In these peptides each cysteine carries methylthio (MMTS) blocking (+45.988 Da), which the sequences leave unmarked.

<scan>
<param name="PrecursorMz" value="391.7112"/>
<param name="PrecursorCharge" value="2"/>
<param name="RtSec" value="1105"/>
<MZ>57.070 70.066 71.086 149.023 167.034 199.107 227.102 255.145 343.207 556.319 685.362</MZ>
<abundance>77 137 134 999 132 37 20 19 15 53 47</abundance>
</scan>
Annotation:
  70.07 Imm-P
  199.11 a2
  227.10 b2
  255.15 y2-NH3
  343.21 y3
  556.32 y5
  685.36 y6
Peptide candidates:
1. PENVAPR (secure, 99%)
PTMs: none | Elemental formula: C33H55N11O11 | Monoisotopic mass: 781.4083 Da | Matched intensity: 20% | Bonds covered: 3 of 6 | From protein: T-complex protein 1 subunit delta (CCT4, P50991) | Observed mass: 781.408 Da

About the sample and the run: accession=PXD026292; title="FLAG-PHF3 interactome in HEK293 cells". Sample source (organism): Homo sapiens. Digestion was done with trypsin. Which instrument and fragmentation? Q Exactive and HCD.